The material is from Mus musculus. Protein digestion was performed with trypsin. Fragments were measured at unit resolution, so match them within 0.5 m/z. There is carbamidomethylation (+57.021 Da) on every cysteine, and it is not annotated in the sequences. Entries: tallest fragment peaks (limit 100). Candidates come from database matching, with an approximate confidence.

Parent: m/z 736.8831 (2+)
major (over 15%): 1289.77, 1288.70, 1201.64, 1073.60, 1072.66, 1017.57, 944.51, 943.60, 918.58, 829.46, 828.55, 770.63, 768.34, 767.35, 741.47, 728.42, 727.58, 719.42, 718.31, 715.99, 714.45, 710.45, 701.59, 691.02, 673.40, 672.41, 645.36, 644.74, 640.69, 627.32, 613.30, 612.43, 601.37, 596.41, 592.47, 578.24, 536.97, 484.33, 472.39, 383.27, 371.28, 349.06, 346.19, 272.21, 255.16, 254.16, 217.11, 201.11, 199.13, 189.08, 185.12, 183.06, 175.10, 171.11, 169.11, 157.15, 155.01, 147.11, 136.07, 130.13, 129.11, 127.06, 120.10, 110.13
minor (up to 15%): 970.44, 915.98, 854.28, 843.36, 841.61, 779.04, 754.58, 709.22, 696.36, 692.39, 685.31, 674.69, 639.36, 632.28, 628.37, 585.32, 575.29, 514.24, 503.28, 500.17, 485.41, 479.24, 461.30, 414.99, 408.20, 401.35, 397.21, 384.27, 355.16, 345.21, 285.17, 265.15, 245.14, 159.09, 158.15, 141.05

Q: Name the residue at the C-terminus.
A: R, that is, arginine.

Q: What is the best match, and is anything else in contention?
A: ALSEEDSEKLVPR [99%]

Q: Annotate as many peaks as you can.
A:
ion	m/z
a2 or y1-H2O	157.15
y1	175.10
b2	185.12
b3-H2O or y2-H2O	254.16
y2 or b3	272.21
y3	371.28
b4-H2O	383.27
b4	401.35
y7++	414.99
y8++	472.39
y4	484.33
y4 13C	485.41
y9++	536.97
y10++ or b11++	601.37
y5	612.43
y5 13C	613.30
b6-H2O	627.32
y11++	644.74
y12++	701.59
y6	741.47
y7	828.55
y7 13C	829.46
b8-H2O	843.36
y8	943.60
y8 13C	944.51
y9	1072.66
y9 13C	1073.60
y10 or b11	1201.64
y11	1288.70
y11 13C	1289.77